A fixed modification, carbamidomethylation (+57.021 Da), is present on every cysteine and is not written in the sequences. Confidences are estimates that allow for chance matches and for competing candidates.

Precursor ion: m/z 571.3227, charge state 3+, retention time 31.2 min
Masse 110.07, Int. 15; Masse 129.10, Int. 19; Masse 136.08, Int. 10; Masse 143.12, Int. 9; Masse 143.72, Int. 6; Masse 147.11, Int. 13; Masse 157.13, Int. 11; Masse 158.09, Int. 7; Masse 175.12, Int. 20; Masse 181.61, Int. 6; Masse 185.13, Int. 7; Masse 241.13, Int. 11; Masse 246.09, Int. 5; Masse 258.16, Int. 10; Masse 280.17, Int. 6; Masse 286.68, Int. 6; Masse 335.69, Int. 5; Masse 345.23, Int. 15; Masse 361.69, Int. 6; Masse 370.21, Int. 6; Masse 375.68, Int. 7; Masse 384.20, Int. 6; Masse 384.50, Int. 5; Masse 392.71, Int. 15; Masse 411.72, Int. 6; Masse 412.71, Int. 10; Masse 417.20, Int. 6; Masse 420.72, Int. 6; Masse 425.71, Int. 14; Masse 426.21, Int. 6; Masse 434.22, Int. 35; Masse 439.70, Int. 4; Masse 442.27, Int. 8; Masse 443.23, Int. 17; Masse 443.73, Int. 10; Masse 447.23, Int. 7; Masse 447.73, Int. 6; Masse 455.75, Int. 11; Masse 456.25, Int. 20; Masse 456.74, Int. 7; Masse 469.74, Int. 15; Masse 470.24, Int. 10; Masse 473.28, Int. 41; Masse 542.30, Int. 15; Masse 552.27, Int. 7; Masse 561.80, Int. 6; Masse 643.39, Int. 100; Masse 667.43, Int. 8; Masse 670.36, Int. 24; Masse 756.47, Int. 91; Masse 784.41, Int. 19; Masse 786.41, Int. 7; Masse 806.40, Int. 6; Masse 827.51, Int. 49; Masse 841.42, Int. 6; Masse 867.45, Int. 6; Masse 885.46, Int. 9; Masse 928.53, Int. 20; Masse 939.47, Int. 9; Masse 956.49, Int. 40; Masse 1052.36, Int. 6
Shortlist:
1. TRLGNQNTALAVQAVR (near certain, 99%)
Modified residues: none
Formula: C71H126N26O23
Theoretical neutral mass: 1710.9489 Da
Matched intensity: 68%
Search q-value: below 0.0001
From protein: Arf-GAP with GTPase, ANK repeat and PH domain-containing protein 3 (Agap3, Q8VHH5)
Position in protein: 653-668
Protein's organism: Mus musculus
Explained peaks: 175.12 y1 | 345.23 y3 | 473.28 y4 | 286.68 y5^2 | 643.39 y6 | 756.47 y7 | 827.51 y8 | 258.16 b2 | 542.30 b5 | 670.36 b6 | 335.69 b6^2 | 784.41 b7 | 392.71 b7^2 | 885.46 b8 | 443.23 b8^2 | 956.49 b9 | 158.09 y1-NH3 | 241.13 b2-NH3 | 384.20 b7-NH3^2 | 867.45 b8-H2O | 434.22 b8-H2O^2 | 939.47 b9-NH3 | 469.74 b9-H2O^2 | 470.24 b9-NH3^2 | 561.80 b11-H2O^2 | 157.13 internal-AL-CO | 185.13 internal-AL | 370.21 internal-AVQA

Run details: Species listed for the study: Homo sapiens and Mus musculus. Experimental condition: strain: C57BL/6; material: cerebellum; genotype: Sacs knockout; extract: whole tissue lysate (8 M urea); method: Orbitrap Exploris 480. The proteins had been digested by trypsin. Fragmented using HCD.